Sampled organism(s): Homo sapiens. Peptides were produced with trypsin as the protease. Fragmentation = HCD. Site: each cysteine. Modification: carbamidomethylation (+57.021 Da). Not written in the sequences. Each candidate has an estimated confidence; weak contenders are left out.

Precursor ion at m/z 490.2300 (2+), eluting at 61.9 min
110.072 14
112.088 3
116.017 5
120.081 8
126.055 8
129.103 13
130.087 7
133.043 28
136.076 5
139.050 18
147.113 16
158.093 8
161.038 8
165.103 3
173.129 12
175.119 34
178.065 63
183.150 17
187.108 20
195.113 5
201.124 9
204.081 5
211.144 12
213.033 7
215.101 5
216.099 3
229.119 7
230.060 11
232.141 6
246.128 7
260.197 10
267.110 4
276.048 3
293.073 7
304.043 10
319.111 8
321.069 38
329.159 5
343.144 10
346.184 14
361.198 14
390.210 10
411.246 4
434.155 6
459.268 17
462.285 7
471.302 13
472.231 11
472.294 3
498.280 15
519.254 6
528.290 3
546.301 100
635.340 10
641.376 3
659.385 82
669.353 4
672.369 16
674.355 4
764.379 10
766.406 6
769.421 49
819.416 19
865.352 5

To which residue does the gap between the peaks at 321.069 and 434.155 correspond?
The match is leucine or isoleucine (L/I): gap 113.086, residue mass 113.084.

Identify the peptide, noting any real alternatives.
{"CCISLNGR": 0.90}

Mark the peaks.
R-17 immonium 112.088, a1 133.043, y1-17 158.093, internal-IS-28 173.129, y1 175.119, internal-IS 201.124, y2 232.141, a2 293.073, b2 321.069, y3-17 329.159, y3 346.184, b3 434.155, y4 459.268, y5-18 528.290, y5 546.301, y6-18 641.376, y6 659.385, y7 819.416